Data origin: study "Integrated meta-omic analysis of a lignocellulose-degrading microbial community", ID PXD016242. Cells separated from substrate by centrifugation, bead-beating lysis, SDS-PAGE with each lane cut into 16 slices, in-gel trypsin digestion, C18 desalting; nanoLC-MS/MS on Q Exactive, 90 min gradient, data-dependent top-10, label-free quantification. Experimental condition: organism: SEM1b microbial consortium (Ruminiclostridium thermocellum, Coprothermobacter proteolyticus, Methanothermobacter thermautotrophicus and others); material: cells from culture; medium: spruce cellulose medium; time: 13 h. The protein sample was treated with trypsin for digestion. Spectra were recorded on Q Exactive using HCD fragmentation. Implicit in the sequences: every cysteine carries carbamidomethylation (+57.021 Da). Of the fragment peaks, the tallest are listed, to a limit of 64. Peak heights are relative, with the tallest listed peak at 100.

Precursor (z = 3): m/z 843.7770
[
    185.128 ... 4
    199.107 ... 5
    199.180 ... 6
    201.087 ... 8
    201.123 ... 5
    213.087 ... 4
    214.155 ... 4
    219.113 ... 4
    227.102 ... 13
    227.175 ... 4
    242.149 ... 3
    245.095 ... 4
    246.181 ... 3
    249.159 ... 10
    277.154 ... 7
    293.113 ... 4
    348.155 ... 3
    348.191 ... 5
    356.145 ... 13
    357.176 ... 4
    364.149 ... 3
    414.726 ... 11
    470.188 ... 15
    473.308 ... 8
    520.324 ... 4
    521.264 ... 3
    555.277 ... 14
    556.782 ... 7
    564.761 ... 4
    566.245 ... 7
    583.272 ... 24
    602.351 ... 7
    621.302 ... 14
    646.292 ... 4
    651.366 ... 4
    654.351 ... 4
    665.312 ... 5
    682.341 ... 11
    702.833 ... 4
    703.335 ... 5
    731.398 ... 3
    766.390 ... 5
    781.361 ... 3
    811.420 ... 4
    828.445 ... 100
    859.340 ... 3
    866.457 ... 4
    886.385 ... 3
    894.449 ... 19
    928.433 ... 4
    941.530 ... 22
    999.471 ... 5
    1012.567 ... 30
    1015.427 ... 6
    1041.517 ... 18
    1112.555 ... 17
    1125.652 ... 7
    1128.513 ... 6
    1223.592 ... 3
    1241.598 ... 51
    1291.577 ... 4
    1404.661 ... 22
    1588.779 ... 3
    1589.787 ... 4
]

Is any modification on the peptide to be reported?
None.

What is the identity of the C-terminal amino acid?
K = lysine.

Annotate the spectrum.
int(IA) = 185.128, int(PE-CO) = 199.107, a2 = 199.180, int(AE) = 201.087, int(AF) = 219.113, int(PE) = 227.102, b2 = 227.175, y2 = 246.181, int(YI-CO) = 249.159, int(YI) = 277.154, int(EY) = 293.113, int(FAE) = 348.155, int(YIA) = 348.191, int(PEE) = 356.145, int(ENL) = 357.176, int(AEY) = 364.149, y7++ = 414.726, int(PEEN) = 470.188, y4 = 473.308, b5 = 520.324, b10++ = 521.264, b11++ = 556.782, int(PEENL) = 583.272, y5 = 602.351, b12++ = 621.302, b6 = 651.366, int(PEENLV) = 682.341, b13++ = 702.833, b13++ isotope = 703.335, y6 = 731.398, b7 = 766.390, y7-NH3 = 811.420, y7 = 828.445, a9 = 866.457, b9 = 894.449, y8 = 941.530, y9 = 1012.567, b10 = 1041.517, b11 = 1112.555, y10 = 1125.652, b12-H2O = 1223.592, b12 = 1241.598, b13 = 1404.661, b15 = 1588.779, b15 isotope = 1589.787

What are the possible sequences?
1) IIGVHMDGAFAEYIAIPEENLVK: 99%